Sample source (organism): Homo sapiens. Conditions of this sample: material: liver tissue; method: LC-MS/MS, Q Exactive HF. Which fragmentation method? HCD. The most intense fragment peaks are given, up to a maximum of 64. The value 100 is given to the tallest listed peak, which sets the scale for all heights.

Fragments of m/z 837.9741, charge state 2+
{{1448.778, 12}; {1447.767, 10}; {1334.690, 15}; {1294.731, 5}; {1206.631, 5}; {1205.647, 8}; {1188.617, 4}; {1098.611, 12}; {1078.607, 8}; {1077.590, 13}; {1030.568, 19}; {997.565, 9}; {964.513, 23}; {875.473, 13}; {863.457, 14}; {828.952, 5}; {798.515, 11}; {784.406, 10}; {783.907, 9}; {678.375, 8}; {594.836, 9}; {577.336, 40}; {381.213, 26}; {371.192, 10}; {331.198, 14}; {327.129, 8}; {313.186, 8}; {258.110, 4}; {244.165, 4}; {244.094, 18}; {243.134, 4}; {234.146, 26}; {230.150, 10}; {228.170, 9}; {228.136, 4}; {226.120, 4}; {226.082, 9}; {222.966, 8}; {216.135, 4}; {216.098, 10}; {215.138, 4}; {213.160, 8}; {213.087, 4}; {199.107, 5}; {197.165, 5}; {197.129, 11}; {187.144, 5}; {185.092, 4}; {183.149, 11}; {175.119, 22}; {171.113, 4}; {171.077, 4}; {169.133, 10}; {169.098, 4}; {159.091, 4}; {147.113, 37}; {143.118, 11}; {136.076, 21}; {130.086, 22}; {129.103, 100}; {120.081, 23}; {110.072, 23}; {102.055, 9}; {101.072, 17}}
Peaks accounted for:
| m/z | ion |
|---|---|
| 101.072 | immonium Q |
| 102.055 | immonium E |
| 120.081 | immonium F |
| 129.103 | y(1)-18 |
| 130.086 | y(1)-17 |
| 147.113 | y(1) |
| 216.135 | y(2)-18 |
| 228.170 | b(2) |
| 234.146 | y(2) |
| 371.192 | int(LEQ) |
| 381.213 | y(3) |
| 577.336 | y(5) |
| 678.375 | y(6) |
| 863.457 | y(8) |
| 964.513 | y(9) |
| 997.565 | b(9) |
| 1077.590 | y(10) |
| 1098.611 | b(10) |
| 1188.617 | y(11)-17 |
| 1205.647 | y(11) |
| 1294.731 | b(12) |
| 1334.690 | y(12) |
| 1447.767 | y(13) |
| 1448.778 | y(13) isotope |
Sequence: KVLEQLTGQTPVFSK
Confidence: 0.99
PTMs: none
Formula: C76H127N19O23
Calculated mass: 1673.9352 Da
Bonds covered: 11 of 14
Protein: Large ribosomal subunit protein uL5 (RPL11, P62913)
Protein positions: 38-52
Taxon: Homo sapiens
Precursor neutral mass: 1673.934 Da
Residues whose order the peaks leave open: K1-V2, G8-Q9, P11-V12